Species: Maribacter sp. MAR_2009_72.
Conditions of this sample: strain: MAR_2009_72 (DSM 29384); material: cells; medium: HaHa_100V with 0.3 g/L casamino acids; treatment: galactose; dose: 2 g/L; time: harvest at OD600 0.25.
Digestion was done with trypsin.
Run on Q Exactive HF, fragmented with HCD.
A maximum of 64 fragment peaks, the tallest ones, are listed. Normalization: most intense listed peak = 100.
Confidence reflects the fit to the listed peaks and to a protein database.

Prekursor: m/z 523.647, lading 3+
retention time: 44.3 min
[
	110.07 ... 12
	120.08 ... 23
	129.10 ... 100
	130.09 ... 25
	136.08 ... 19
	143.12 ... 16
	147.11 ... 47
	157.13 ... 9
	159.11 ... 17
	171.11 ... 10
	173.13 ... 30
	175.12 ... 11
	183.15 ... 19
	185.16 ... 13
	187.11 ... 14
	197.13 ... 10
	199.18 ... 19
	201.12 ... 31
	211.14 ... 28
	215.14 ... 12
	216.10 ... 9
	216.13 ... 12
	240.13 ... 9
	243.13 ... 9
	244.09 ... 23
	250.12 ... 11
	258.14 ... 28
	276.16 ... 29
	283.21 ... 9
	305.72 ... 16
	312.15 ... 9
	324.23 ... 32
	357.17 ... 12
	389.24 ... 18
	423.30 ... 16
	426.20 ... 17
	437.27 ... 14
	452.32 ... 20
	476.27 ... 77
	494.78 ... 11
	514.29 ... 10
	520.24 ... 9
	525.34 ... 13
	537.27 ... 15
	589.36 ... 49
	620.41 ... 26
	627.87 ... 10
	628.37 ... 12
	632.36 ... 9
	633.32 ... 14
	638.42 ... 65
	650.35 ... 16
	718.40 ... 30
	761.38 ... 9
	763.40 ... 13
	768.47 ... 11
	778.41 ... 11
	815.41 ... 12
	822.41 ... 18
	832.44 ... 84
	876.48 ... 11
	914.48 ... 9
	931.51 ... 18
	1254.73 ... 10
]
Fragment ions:
y1-H2O+: 129.10
y1-NH3+: 130.09
y1+: 147.11
a2+: 159.11
int(IS-CO): 173.13
int(PL-CO): 183.15
b2+: 187.11
int(IS): 201.12
int(PL): 211.14
int(EI-CO): 215.14
int(NE-CO): 216.10
int(SK): 216.13
int(EI): 243.13
int(NE): 244.09
y2-H2O+: 258.14
y2+: 276.16
int(PLL): 324.23
int(NEI): 357.17
y3+: 389.24
int(PLLV): 423.30
int(KPLL): 452.32
y4+: 476.27
y9-NH3++: 514.29
b5+: 525.34
y5+: 589.36
b6-H2O+: 620.41
y11++: 627.87
y11++ 13C: 628.37
b6+: 638.42
y6+: 718.40
y7-NH3+: 815.41
y7+: 832.44
y8-NH3+: 914.48
y8+: 931.51
y11+: 1254.73
Suggested sequence: VSKPLLVNEISIEK - high, 99%
Modified residues: none | Chemical formula: C71H125N17O22 | Bond coverage: 11 of 13 | Protein: DNA repair protein RadA (radA, A0ABY0UZ27) | Protein positions: 56-69 | Residues the ladder does not order: V1-S2, P4-L5